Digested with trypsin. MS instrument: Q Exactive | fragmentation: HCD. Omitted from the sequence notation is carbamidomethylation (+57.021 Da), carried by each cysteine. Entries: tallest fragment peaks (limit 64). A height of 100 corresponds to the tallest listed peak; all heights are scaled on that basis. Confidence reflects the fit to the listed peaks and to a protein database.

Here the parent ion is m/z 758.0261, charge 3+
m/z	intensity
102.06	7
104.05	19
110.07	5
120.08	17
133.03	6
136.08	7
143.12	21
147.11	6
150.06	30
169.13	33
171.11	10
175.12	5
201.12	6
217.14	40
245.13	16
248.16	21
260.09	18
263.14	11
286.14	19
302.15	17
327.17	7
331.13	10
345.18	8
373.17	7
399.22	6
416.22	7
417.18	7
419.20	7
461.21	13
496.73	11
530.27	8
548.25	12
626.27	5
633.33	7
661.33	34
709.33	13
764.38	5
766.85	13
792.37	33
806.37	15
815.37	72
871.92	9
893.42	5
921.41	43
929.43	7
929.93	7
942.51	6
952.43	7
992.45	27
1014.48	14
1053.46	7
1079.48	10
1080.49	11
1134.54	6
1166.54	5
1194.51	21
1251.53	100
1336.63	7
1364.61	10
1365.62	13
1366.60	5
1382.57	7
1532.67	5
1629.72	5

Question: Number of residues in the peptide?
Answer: Number of residues: 21.

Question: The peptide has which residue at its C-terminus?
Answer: K, that is, lysine.

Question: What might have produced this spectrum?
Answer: IMGLDLPDGGHLTHGYM[Oxidation]SDVK - 99%

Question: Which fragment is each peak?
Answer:
  104.05 imm. M
  110.07 imm. H
  136.08 imm. Y
  147.11 y1
  217.14 a2
  245.13 b2
  286.14 internal-GLD
  302.15 b3
  399.22 internal-GLDL
  530.27 b5
  709.33 y13++
  766.85 y14++
  806.37 y15-H2O++
  815.37 y7
  871.92 y16++
  929.43 y17++
  952.43 y8
  1014.48 y19++
  1053.46 y9
  1166.54 y10
  1532.67 y14
  1629.72 y15

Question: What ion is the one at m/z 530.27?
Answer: The peak at m/z 530.27 is assigned to b5, which represents the first 5 residues (IMGLD), charge 1+.

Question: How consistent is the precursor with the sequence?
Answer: The calculated m/z comes out at 758.0294, for an error of -4.4 ppm.

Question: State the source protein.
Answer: Serine hydroxymethyltransferase, mitochondrial (SHMT2, P34897, Homo sapiens), residues 161 to 181 (not unique: other genes encoding it, 3).